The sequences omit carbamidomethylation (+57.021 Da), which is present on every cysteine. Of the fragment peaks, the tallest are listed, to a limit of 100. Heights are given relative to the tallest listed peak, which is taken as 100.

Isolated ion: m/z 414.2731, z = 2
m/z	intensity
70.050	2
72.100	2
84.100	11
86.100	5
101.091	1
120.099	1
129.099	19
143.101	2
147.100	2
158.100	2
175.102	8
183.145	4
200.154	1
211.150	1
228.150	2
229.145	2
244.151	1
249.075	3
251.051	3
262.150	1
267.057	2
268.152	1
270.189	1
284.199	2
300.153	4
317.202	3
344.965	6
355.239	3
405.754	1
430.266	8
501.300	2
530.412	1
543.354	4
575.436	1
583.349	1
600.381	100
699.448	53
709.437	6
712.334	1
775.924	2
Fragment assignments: -
Likeliest peptide: none found

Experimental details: Material from Homo sapiens was analysed. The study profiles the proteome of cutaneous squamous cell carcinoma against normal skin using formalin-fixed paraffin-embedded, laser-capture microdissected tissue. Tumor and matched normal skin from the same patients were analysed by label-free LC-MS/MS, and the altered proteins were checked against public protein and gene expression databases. The digest was prepared with trypsin. MS used: LTQ Orbitrap.